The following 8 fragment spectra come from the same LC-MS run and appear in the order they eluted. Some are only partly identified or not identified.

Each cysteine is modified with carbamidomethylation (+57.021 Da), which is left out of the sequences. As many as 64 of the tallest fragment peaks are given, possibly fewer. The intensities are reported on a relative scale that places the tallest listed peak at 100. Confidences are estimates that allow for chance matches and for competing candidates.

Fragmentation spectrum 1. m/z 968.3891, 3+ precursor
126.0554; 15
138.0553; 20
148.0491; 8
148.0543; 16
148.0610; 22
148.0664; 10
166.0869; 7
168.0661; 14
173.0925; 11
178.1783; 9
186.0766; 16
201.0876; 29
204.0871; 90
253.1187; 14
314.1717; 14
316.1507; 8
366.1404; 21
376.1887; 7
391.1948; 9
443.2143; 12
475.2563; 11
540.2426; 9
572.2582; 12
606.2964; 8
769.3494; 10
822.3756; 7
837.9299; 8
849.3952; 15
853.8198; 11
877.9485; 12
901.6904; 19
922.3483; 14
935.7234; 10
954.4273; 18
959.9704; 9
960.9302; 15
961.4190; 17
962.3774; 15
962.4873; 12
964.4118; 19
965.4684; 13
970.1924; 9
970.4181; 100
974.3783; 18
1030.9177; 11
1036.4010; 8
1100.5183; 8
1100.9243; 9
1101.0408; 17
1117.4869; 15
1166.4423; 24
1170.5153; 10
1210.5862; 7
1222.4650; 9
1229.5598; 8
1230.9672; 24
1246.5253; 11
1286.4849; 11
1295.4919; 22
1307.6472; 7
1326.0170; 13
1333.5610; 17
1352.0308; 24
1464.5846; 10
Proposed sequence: AELEEMEEVHPSDEEEEET[+79.9663]KAESF
ID confidence: weak, 50%
Lower-ranked matches: AELEEMEEVHPS[+79.9663]DEEEEETKAESF, very weak, 35%
These differ only in where the modification sits.
Precursor neutral mass: 2902.145 Da
Explained peaks under the best match: 166.09 = y1; 173.09 = a2; 201.09 = b2; 253.12 = y2; 314.17 = b3; 443.21 = b4; 572.26 = b5; 853.82 = y14 2+; 901.69 = y22 3+; 922.35 = y15 2+; 935.72 = parent-H3PO4 3+; 962.38 = parent-H2O 3+; 1036.40 = y17 2+; 1100.92 = y18 2+; 1166.44 = y19 2+; 1222.47 = y20-NH3 2+; 1230.97 = y20 2+; 1286.48 = y21-H2O 2+; 1295.49 = y21 2+; 1326.02 = b22 2+; 1352.03 = y22 2+

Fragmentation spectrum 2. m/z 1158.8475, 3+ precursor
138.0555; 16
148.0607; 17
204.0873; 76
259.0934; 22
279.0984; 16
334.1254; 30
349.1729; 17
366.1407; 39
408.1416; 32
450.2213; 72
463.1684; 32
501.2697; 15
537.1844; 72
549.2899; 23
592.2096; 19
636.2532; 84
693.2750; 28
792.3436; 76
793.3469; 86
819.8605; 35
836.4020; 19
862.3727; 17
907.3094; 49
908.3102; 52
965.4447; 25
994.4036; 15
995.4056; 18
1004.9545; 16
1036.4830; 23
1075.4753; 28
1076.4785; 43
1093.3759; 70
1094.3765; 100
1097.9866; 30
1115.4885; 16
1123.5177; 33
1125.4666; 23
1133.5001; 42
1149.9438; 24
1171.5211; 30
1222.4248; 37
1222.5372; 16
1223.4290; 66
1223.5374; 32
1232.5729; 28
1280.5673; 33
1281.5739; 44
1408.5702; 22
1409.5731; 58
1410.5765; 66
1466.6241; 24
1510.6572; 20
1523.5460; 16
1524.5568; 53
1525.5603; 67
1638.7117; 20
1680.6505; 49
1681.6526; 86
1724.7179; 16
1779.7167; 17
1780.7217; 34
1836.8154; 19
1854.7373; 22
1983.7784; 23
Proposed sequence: LSQTASEDSDVFGEADAIQNN[+0.9840]GTSAEDTAVTDSK
ID confidence: moderate, 80%
Lower-ranked matches: LSQTASEDSDVFGEADAIQN[+0.9840]NGTSAEDTAVTDSK, very weak, 10%
These differ only in where the modification sits.
Precursor neutral mass: 3473.521 Da
Explained peaks under the best match: 349.17 = y3; 450.22 = y4; 501.27 = b5; 549.29 = y5; 819.86 = y16 2+; 836.40 = y8; 965.44 = y9; 1004.95 = y20 2+; 1036.48 = y10; 1097.99 = y22 2+; 1115.49 = b11-H2O; 1123.52 = y11; 1133.50 = b11; 1171.52 = y23 2+; 1280.57 = b12; 1281.57 = y13; 1466.62 = b14; 1510.66 = y15; 1638.71 = y16; 1836.82 = b18

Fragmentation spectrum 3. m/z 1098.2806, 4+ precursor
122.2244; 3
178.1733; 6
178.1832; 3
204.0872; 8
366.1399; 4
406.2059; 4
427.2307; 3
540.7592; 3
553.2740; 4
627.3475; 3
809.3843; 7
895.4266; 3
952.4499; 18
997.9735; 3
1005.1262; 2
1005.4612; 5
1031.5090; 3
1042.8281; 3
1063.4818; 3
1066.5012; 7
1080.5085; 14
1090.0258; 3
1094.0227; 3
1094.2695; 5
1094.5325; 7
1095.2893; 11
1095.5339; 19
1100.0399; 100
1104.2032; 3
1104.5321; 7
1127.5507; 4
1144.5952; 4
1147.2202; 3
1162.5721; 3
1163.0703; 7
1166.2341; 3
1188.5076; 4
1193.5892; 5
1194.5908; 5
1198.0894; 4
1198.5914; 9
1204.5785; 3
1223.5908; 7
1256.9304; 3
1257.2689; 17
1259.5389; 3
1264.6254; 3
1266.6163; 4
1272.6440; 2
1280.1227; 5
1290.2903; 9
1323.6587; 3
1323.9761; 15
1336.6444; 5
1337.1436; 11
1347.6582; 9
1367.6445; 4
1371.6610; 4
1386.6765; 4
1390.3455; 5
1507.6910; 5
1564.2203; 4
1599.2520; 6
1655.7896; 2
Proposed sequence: QALVEFEDVLGACNAVNYAADNQIYIAGHPAFVN[+0.9840]YSTSQK selected as M+1
ID confidence: weak, 60%
Lower-ranked matches: QALVEFEDVLGACN[+0.9840]AVNYAADNQ[+0.9840]IYIAGHPAFVNYSTSQK, very weak, 10%; QALVEFEDVLGACN[+0.9840]AVNYAADN[+0.9840]QIYIAGHPAFVNYSTSQK, very weak, 10%
Precursor neutral mass: 4389.093 Da (M+1 peak)
Explained peaks under the best match: 1031.51 = b9; 1127.55 = y20 2+; 1144.60 = b10; 1163.07 = y21 2+; 1198.59 = y22 2+; 1272.64 = b12; 1280.12 = y23 2+; 1337.14 = y24 2+; 1386.68 = y25 2+

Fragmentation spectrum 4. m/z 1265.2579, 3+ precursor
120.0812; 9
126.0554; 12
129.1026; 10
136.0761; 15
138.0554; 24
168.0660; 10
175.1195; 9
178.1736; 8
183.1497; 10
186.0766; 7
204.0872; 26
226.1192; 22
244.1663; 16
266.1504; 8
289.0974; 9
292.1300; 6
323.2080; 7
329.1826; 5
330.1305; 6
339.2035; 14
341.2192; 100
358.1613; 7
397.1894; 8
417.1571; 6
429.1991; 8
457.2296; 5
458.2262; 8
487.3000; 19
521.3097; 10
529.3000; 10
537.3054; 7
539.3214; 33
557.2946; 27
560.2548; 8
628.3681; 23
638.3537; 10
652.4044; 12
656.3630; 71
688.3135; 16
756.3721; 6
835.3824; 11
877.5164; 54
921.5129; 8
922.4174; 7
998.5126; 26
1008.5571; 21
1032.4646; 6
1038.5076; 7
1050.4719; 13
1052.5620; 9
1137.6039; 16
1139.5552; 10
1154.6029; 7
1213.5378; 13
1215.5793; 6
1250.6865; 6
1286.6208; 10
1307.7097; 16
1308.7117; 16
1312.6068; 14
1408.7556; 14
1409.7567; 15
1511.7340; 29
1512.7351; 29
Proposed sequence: IYEGQVEVN[+0.9840]GGEYNVESIDGQPGAFTCYLDAGLAR selected as M+1
ID confidence: weak, 55%
Lower-ranked matches: n/a
Precursor neutral mass: 3792.752 Da (M+1 peak)
Explained peaks: 120.08 = immonium F; 136.08 = immonium Y; 175.12 = y1; 487.30 = y5; 756.37 = y14 2+; 1038.51 = y9; 1139.56 = y10; 1286.62 = y11; 1511.73 = y14; 1512.74 = y14 isotope

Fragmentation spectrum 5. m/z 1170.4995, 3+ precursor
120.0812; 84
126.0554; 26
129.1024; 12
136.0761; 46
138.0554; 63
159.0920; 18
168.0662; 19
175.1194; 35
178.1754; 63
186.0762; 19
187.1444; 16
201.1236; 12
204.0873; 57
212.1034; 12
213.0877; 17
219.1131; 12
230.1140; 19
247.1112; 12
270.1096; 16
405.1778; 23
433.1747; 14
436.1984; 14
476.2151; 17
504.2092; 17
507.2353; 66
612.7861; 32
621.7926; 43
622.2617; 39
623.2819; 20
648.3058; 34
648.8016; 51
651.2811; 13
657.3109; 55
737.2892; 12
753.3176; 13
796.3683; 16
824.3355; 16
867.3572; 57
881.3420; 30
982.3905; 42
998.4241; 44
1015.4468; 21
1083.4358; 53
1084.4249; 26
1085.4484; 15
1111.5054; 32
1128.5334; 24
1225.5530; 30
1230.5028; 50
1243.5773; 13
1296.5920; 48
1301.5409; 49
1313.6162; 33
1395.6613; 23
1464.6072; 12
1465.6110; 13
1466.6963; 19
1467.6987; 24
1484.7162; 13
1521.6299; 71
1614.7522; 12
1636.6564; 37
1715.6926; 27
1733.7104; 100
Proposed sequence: GGYGGGGGGSRGSYGGGDGGYNGFGGDGGNYGGGPGYSSR selected as M+1
ID confidence: very weak, 30%
Lower-ranked matches: GGYGGGGGGSRGSYGGGDGGYN[+0.9840]GFGGDGGNYGGGPGYSSR, very weak, 5%
The extra dalton could be deamidation or an isotope peak.
Precursor neutral mass: 3508.477 Da (M+1 peak)
Explained peaks under the best match: 120.08 = immonium F; 136.08 = immonium Y; 175.12 = y1; 212.10 = internal GGP; 405.18 = internal PGYS; 504.21 = b13 2+; 648.31 = y6-H2O; 867.36 = b21 2+; 998.42 = y21 2+; 1083.44 = b26 2+; 1084.42 = y23 2+; 1464.61 = y32-H2O 2+; 1521.63 = y34-H2O 2+; 1715.69 = b21-H2O; 1733.71 = b21

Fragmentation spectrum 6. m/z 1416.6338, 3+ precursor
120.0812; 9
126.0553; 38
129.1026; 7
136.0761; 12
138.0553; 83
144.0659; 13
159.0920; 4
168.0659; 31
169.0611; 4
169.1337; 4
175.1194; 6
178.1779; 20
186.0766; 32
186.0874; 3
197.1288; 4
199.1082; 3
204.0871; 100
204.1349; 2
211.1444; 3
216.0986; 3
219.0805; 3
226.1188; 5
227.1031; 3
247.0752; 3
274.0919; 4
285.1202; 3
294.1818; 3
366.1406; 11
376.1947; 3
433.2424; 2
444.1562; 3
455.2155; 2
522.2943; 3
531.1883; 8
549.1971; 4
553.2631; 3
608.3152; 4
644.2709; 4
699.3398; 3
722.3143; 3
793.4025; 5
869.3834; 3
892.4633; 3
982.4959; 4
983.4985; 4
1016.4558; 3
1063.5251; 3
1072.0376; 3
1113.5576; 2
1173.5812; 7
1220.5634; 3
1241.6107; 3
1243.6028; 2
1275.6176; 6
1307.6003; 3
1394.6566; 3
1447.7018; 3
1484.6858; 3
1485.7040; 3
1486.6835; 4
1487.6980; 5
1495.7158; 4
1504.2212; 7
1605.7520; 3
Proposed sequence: no confident match
Precursor neutral mass: 4246.880 Da

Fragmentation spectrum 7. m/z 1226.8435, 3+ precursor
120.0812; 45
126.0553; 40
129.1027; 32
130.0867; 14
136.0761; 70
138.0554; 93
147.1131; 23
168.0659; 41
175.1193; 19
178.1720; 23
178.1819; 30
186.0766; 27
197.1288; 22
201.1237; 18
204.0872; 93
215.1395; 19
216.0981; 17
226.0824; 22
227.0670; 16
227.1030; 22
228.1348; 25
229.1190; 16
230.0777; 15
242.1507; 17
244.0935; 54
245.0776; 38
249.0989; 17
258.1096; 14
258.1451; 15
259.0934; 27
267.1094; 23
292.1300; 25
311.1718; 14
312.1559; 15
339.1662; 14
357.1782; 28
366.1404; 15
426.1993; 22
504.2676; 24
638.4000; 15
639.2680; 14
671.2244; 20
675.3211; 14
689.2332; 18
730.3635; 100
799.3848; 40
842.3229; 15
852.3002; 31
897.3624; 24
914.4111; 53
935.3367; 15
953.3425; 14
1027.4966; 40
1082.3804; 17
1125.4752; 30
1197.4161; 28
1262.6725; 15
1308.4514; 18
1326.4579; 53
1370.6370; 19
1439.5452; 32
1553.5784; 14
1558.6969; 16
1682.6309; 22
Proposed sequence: EHFCDYTEDELNEILNGMDEVLDS[+79.9663]PEDLEK
ID confidence: very strong, 99%
Lower-ranked matches: n/a
Precursor mass error: +3.7 ppm | Bonds covered: 14 of 29 | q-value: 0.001 | Precursor neutral mass: 3677.509 Da
Explained peaks: 120.08 = immonium F; 129.10 = y1-H2O; 130.09 = y1-NH3; 136.08 = immonium Y; 147.11 = y1; 201.12 = internal EV-CO; 216.10 = internal NE-CO; 226.08 = internal NE-H2O; 227.07 = internal ED-H2O; 227.10 = internal PE; 228.13 = internal LN; 229.12 = internal EV; 244.09 = internal NE; 245.08 = internal ED; 249.10 = b2-H2O; 258.15 = y2-H2O; 267.11 = b2; 339.17 = internal ELN-H2O; 357.18 = internal ELN; 504.27 = y4; 671.22 = b5-H2O; 689.23 = b5; 730.36 = y6; 799.38 = y7-H3PO4; 852.30 = b6; 897.36 = y7; 914.41 = y8-H3PO4; 935.34 = b7-H2O; 953.34 = b7; 1027.50 = y9-H3PO4; 1125.48 = y9; 1197.42 = b9; 1308.45 = b10-H2O; 1326.46 = b10; 1370.64 = y12-H3PO4; 1439.55 = b11; 1553.58 = b12; 1558.70 = y14-H3PO4; 1682.63 = b13

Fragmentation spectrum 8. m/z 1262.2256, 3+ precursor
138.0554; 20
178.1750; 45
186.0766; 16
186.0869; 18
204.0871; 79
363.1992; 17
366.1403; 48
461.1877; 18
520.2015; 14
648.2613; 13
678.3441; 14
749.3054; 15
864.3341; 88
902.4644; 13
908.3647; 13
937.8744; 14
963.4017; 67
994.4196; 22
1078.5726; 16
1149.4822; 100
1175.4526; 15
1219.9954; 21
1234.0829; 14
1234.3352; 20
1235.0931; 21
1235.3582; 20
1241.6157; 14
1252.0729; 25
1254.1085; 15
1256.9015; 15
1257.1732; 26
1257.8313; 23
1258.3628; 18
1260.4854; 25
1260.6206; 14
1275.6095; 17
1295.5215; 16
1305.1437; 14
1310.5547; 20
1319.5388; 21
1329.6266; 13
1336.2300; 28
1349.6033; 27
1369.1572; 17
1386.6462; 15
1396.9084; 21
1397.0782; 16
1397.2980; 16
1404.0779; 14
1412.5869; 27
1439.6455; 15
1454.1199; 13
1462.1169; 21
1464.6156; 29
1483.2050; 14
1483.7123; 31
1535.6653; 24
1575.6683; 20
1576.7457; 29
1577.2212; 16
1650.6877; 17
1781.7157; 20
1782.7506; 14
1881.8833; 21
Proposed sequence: TGHCDTFNNQPLCSENFLIAAVEAWGFQDPDTE selected as M+1
ID confidence: weak, 55%
Lower-ranked matches: n/a
Precursor neutral mass: 3783.655 Da (M+1 peak)
Explained peaks: 461.19 = y4; 908.36 = y8; 1175.45 = b10; 1464.62 = y13; 1535.67 = y14

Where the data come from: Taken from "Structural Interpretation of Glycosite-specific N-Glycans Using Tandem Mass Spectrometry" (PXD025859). Recorded for this sample: organism: Mus musculus; material: brain; treatment: untreated; extract: MAX glycopeptide enrichment. Digestion protease: trypsin. Recorded with HCD fragmentation (instrument: Orbitrap Fusion Lumos).